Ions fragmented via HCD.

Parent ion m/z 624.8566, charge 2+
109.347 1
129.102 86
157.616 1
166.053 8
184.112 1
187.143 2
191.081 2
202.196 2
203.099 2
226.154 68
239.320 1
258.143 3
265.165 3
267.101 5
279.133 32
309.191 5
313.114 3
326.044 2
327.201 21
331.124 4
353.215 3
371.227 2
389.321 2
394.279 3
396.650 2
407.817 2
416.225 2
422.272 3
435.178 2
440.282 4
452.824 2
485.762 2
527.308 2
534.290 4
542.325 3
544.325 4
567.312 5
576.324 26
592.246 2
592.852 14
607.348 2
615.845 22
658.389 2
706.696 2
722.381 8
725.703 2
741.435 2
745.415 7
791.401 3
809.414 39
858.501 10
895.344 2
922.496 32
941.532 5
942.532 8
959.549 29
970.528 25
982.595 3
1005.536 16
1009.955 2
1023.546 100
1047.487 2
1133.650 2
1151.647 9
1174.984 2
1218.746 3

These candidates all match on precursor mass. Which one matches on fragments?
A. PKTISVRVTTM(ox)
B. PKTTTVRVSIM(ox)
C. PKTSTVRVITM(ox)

(A)
The b and y ions that match come to 13 for A, 9 for B and 11 for C.

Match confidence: highly likely
Assignments: y9 = 1023.546, b2 = 226.154, y7 = 809.414, y8 = 922.496, y9-64 = 959.549, y10(2+) = 576.324, p-18(2+) = 615.845, b3 = 327.201, y9-18 = 1005.536, p-64(2+) = 592.852, y8-64 = 858.501, y10 = 1151.647, y1 = 166.053, y6 = 722.381, y7-64 = 745.415, b3-18 = 309.191, y2 = 267.101, y10-18(2+) = 567.312, b4 = 440.282, y10-64(2+) = 544.325, b4-18 = 422.272, b10(2+) = 542.325, y7-18 = 791.401, b9 = 982.595, y6-64 = 658.389